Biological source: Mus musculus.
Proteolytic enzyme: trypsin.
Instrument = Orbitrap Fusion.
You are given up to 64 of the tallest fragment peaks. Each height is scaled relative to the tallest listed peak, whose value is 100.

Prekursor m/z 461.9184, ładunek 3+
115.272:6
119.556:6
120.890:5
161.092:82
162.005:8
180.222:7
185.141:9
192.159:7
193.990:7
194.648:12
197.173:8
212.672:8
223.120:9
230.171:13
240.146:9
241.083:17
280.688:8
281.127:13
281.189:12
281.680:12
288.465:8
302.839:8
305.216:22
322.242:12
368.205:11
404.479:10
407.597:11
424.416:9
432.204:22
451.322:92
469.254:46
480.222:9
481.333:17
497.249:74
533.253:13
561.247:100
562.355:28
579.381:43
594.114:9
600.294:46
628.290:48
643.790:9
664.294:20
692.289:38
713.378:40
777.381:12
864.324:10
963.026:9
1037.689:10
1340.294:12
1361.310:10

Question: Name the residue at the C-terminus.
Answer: Lysine, written K.

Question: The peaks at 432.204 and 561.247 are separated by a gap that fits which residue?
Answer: For a gap of 129.043, the match is glutamate (E), with residue mass 129.043.

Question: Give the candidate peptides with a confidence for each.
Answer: {"RM[Oxidation]QEMLQK[TMTpro]": "99%"}

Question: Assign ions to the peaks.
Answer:
* 561.247 = b4
* 451.322 = y1
* 497.249 = b4-64
* 628.290 = b5-64
* 579.381 = y2
* 692.289 = b5
* 562.355 = y2-17
* 432.204 = b3
* 305.216 = intact tag
* 664.294 = a5
* 281.127 = b4^2
* 533.253 = a4
* 281.680 = y2-17^2
* 368.205 = b3-64
* 240.146 = b2-64

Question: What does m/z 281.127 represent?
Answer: m/z 281.127 corresponds to b4^2, i.e. the first 4 residues (RMQE), charge 2+.

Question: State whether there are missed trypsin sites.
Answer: n = 1; after R1.

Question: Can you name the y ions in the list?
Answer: y1 and y2.